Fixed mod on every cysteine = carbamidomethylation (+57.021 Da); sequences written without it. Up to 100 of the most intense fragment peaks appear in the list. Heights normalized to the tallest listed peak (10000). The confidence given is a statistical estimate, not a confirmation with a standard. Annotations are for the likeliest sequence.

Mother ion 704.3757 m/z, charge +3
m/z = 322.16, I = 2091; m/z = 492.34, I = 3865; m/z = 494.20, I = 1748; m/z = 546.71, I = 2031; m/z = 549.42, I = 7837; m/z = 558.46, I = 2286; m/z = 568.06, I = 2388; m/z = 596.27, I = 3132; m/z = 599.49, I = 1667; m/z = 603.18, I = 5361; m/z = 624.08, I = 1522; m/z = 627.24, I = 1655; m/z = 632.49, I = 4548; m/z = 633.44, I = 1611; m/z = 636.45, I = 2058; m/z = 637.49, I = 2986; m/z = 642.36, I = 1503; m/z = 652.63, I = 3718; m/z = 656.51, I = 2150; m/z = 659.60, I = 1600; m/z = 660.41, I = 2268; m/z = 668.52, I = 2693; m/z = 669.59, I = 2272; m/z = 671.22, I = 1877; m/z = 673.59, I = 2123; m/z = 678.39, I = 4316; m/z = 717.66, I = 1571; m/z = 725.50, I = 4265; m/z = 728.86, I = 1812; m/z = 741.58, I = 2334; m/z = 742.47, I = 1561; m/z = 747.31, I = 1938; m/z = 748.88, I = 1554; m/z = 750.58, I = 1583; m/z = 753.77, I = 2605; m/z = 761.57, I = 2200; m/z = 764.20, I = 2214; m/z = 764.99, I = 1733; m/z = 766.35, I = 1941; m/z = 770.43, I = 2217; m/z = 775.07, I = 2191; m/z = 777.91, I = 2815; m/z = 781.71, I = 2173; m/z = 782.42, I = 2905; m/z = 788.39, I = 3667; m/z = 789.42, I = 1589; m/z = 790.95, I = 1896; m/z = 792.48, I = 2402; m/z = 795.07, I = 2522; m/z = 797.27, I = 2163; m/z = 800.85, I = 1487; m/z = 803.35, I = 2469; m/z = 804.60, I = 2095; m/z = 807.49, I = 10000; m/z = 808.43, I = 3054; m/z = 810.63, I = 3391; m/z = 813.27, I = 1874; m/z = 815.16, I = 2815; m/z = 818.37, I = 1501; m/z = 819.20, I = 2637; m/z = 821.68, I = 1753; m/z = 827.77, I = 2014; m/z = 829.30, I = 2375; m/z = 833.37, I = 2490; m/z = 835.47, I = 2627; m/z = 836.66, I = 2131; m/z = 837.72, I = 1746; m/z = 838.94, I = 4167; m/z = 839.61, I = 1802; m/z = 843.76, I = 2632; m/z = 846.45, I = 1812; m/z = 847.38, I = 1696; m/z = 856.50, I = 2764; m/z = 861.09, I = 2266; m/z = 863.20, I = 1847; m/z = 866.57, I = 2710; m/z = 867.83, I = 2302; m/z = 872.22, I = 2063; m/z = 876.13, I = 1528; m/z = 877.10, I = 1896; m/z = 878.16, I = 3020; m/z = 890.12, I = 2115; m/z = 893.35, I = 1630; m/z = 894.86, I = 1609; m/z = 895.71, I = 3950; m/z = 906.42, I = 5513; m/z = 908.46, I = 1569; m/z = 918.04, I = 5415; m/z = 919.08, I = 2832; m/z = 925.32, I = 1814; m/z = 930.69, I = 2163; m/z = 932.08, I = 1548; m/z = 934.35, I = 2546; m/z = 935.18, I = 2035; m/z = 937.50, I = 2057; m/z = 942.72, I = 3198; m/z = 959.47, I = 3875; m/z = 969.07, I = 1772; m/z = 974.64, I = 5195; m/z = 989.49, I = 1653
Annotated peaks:
y2 322.16
y4 492.34
y5 549.42
y6 678.39
y7 807.49
y8 906.42
b5 494.20
b8 835.47
b11^2 568.06
b14^2 717.66
b16^2 810.63
b17^2 838.94
b18^2 895.71
b19^2 969.07
y11^2 or b12^2 603.18
y7+i 808.43
Rank 1: VVHSADLIALDAVEEGGIFR
Match probability: 0.99
Also possible: n/a
Modifications: none
Formula: C94H151N25O30
Monoisotopic mass: 2110.1059 Da
Precursor error: -0.3 ppm
Bond coverage: 11 of 19
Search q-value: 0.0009
Neutral mass: 2110.105 Da
Order not shown by the fragments: V1-A5, D6-I8, A9-D11

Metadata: The protein sample was treated with trypsin for digestion. Fragment tolerance: 0.5 m/z.